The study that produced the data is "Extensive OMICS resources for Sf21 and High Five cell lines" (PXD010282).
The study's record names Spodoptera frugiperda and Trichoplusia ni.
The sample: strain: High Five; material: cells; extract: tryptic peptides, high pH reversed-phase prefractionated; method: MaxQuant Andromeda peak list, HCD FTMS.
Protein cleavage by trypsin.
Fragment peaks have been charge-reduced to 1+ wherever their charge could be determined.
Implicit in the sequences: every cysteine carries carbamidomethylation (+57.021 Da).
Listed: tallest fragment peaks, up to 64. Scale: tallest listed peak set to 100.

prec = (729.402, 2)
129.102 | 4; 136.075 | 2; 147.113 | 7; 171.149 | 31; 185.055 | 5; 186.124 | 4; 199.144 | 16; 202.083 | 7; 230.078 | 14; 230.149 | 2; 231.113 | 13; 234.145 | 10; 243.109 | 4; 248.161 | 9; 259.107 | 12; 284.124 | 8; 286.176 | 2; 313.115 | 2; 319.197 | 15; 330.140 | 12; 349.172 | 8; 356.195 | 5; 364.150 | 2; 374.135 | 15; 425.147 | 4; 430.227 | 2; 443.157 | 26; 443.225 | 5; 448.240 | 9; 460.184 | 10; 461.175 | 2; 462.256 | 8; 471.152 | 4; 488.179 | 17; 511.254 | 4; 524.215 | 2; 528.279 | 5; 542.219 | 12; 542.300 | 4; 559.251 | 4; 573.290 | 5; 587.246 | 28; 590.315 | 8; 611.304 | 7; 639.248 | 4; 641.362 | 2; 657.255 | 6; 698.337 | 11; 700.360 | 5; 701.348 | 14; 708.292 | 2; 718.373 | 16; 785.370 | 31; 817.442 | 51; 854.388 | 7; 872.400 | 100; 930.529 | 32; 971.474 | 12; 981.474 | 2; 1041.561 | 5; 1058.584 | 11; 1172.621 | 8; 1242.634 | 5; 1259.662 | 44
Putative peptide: VVSNQIVQQLDSK
Est. probability: 0.99
Formula: C62H108N18O22
Explained intensity: 43%
Cleavages seen: 11 of 12
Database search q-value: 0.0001
From protein: TBC1 domain family member 23 (LOC113497550, A0A7E5VX71)
Taxon: Trichoplusia ni
Marked peaks: {"y1-H2O": 129.10, "y1": 147.11, "a2": 171.15, "b2": 199.14, "y2": 234.15, "b3": 286.18, "int. SNQ": 330.14, "y3": 349.17, "int. NQI": 356.20, "int. SNQI": 443.23, "y4": 462.26, "b5-NH3": 511.25, "b5": 528.28, "y5-NH3": 573.29, "y5": 590.32, "b6": 641.36, "y6-H2O": 700.36, "y6-NH3": 701.35, "y6": 718.37, "y7": 817.44, "y8": 930.53, "y9-NH3": 1041.56, "y9": 1058.58, "y10": 1172.62, "y11-NH3": 1242.63, "y11": 1259.66}